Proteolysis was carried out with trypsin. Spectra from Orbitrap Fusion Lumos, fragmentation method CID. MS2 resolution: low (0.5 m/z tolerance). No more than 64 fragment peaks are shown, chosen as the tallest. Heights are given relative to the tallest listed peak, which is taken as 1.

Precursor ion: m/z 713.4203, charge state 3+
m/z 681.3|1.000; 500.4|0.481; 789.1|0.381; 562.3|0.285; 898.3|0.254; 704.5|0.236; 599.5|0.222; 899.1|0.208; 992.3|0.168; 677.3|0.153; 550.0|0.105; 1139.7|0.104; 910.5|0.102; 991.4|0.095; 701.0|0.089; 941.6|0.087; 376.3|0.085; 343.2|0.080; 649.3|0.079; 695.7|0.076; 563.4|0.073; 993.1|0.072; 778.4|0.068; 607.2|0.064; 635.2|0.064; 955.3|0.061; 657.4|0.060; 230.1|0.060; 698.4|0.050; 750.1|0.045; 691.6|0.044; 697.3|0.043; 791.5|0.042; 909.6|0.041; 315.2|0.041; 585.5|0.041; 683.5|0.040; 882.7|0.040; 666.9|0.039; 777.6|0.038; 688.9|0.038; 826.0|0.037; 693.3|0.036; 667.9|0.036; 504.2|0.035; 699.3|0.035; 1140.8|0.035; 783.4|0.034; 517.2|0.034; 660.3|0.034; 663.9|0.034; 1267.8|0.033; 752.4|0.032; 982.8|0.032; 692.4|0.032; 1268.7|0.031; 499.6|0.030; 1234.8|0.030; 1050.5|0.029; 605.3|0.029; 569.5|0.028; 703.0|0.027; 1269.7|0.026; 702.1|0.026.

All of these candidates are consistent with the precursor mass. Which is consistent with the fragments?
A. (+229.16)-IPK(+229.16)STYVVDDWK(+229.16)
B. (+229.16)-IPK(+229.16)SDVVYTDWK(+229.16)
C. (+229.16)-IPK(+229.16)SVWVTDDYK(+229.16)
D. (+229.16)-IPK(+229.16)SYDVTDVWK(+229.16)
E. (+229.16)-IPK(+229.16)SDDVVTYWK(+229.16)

B, namely (+229.16)-IPK(+229.16)SDVVYTDWK(+229.16). Matching b and y ions: 6 for A, 13 for B, 6 for C, 5 for D and 10 for E.

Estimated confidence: very strong
Fragment assignments:
376.3,y1+
562.3,y2+
677.3,y3+
778.4,y4+
941.6,y5+
1139.7,y7+
898.3,y11++
343.2,b1+
500.4,b5++
550.0,b6++
681.3,b8++
789.1,b10++
660.3,y3-NH3+
315.2,a1+
599.5,b7++ or y11+++
563.4,y2+ iso1
1140.8,y7+ iso1